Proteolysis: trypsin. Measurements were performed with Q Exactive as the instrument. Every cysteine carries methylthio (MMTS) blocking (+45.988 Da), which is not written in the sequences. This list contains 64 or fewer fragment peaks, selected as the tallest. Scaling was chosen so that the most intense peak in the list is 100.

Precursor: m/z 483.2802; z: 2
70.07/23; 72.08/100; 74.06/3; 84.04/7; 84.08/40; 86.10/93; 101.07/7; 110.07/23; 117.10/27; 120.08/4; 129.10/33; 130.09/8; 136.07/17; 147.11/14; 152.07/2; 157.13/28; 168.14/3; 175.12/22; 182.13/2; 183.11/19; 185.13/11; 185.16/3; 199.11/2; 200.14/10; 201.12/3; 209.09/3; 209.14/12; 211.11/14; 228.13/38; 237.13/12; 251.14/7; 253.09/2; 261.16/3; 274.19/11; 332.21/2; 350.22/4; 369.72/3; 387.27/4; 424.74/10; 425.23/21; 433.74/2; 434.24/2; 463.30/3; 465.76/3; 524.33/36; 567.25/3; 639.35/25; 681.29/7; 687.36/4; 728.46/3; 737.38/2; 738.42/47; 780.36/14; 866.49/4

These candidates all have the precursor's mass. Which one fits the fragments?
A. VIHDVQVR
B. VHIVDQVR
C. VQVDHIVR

Answer: C (VQVDHIVR). Match counts for b and y ions: 5 for A, 6 for B and 10 for C.

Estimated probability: 99%
Explained peaks: 175.12 [y1 +R]; 274.19 [y2 +V]; 387.27 [y3 +I]; 524.33 [y4 +H]; 639.35 [y5 +D]; 738.42 [y6 +V]; 369.72 [y6^2]; 866.49 [y7 +Q]; 433.74 [y7^2]; 228.13 [b2 +VQ]; 424.74 [y7-H2O^2]; 425.23 [y7-NH3^2]; 211.11 [b2-NH3]; 200.14 [a2]; 253.09 [internal DH]; 350.22 [internal HIV]; 72.08 [immonium V]; 84.04 [immonium Q-NH3]; 86.10 [immonium L/I]; 101.07 [immonium Q]; 110.07 [immonium H]; 434.24 [y7^2 iso1]